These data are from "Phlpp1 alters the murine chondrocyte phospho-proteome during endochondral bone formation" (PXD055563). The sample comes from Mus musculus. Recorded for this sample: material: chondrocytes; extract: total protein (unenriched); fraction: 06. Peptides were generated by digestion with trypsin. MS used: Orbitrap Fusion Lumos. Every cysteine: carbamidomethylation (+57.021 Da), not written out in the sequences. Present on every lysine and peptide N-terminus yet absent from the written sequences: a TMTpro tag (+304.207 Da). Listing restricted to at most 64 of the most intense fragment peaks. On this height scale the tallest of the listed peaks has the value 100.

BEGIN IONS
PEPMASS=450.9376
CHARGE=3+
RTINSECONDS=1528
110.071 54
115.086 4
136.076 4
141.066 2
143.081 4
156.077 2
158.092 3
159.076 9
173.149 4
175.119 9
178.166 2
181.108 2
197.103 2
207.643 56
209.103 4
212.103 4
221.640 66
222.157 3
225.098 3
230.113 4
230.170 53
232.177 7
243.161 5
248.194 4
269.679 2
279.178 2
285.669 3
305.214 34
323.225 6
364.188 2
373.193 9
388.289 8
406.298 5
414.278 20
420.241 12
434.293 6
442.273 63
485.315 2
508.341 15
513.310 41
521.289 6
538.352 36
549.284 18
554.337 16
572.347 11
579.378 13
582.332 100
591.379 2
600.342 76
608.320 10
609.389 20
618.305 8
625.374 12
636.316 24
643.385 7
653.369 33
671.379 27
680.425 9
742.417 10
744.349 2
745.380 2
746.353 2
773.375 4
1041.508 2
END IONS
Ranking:
- HASAAASK, 99%
Molecular formula: C46[13C]14H101N13[15N]4O17; Calculated mass: 1349.7912 Da; Error: -0.2 ppm; Bonds covered: 6 of 7; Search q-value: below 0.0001; Source protein: FMR1-interacting protein NUFIP2 (Nufip2, Q5F2E7); Taxon: Mus musculus; Measured neutral mass: 1349.791 Da; Order not fixed by the main ion series: S7-K8
Fragment assignments:
582.332	b3-18
600.342	b3
221.640	b1^2
442.273	b1
110.071	immonium H
513.310	b2
538.352	y2
305.214	whole tag
653.369	b4-18
671.379	b4
609.389	y3
414.278	a1
572.347	a3
742.417	b5
159.076	internal AS
680.425	y4
643.385	a4
434.293	y1-17
230.113	internal ASA
212.103	internal ASA-18
143.081	internal AA
115.086	internal AA-28
591.379	y3-18
141.066	internal AS-18
269.679	y2^2
485.315	a2